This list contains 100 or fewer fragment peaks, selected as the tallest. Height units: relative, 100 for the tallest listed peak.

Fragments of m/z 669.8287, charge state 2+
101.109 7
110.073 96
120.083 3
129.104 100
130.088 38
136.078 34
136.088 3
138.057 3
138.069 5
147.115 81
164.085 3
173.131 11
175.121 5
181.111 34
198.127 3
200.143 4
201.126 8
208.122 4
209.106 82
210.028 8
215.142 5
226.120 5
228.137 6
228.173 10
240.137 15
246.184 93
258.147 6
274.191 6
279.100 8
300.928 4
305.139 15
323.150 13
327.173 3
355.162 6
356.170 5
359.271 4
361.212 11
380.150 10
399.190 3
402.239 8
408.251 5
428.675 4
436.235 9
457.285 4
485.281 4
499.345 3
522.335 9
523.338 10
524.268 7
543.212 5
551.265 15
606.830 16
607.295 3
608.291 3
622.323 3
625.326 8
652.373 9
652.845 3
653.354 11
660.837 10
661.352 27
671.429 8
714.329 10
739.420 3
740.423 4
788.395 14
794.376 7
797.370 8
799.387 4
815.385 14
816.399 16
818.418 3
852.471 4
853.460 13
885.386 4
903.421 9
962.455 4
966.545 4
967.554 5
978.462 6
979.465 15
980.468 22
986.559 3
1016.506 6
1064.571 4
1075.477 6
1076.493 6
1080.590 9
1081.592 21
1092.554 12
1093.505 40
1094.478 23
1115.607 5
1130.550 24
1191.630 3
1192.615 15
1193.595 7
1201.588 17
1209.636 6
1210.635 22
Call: HANLDYTYDVK, 0.99
Calculated mass: 1337.6252 Da
Precursor error: +13.2 ppm
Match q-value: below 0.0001
Protein match: Lysin (C122C_1917, A0ABM9UYV9)
Protein positions: 128-138
Organism: Leuconostoc gasicomitatum
Order not fixed by the main ion series: none
Fragment assignments: K immonium (101.109), H immonium (110.073), y1-H2O (129.104), y1-NH3 (130.088), Y immonium (136.078), y1 (147.115), a2 (181.111), int. NL-CO (200.143), b2 (209.106), int. NL (228.137), y2-H2O (228.173), y2 (246.184), int. DY (279.100), b3-H2O (305.139), b3 (323.150), y3 (361.212), int. DYT (380.150), b7-H2O^2 (399.190), b4 (436.235), int. DYTY (543.212), b5 (551.265), y5 (625.326), b6 (714.329), y6 (788.395), b7-H2O (797.370), b7 (815.385), y7 (903.421), y8 (1016.506), y9 (1130.550), y10 (1201.588)
Probably mixed in: KENINTDYIVK [z=2] - b2 (258.147), y3 (359.271), b4 (485.281), y4 (522.335), b8 (978.462)

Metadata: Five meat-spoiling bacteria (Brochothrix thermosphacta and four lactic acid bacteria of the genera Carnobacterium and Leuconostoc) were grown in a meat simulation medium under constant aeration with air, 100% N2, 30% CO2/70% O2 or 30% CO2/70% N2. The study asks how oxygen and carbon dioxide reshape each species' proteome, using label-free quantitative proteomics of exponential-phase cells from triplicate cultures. Sample details: material: bacterial cells; medium: meat simulation medium; time: exponential growth phase. Proteolytic enzyme: trypsin. Spectra were recorded on Q Exactive HF-X using HCD fragmentation.